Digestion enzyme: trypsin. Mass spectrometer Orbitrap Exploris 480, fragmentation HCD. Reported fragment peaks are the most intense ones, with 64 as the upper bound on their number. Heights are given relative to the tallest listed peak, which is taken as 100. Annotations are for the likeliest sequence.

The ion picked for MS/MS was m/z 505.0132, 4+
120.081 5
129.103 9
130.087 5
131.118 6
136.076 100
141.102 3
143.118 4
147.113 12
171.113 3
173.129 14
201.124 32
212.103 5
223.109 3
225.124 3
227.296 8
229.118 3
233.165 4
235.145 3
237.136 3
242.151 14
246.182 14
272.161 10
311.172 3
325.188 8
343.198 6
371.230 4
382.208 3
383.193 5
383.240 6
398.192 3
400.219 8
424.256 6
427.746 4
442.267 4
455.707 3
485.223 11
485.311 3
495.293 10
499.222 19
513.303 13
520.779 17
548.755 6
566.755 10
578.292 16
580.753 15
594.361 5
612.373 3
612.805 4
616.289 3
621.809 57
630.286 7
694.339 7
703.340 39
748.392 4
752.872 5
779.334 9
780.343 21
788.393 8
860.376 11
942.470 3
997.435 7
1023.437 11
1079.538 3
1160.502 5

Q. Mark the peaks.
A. 147.113 (y1 +K), 246.182 (y2 +V), 383.240 (y3 +H), 427.746 (y7 2+), 520.779 (y9 2+ +AD), 578.292 (y10 2+ +D), 621.809 (y11 2+ +S), 703.340 (y12 2+ +Y), 752.872 (y13 2+ +V), 788.393 (y14 2+ +A), 242.151 (b2 +IQ), 343.198 (b3 +T), 442.267 (b4 +V), 513.303 (b5 +A), 612.373 (b6 +V), 129.103 (y1-H2O), 130.087 (y1-NH3), 612.805 (y11-H2O 2+), 694.339 (y12-H2O 2+), 225.124 (b2-NH3), 325.188 (b3-H2O), 424.256 (b4-H2O), 495.293 (b5-H2O), 594.361 (b6-H2O), 485.311 (a5), 143.118 (int(VA-CO)), 171.113 (int(VA)), 173.129 (int(TV-CO)), 201.124 (int(TV)), 237.136 (int(HV)), 272.161 (int(TVA)), 371.230 (int(TVAV)), 400.219 (int(QTVA)), 136.076 (imm(Y))

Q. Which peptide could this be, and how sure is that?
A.
1. IQTVAVYSDADRDSLHVK (confident, 99%)

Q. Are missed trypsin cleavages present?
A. 1 missed, following R12.

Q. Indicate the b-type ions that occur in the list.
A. b2, b3, b4, b5 and b6.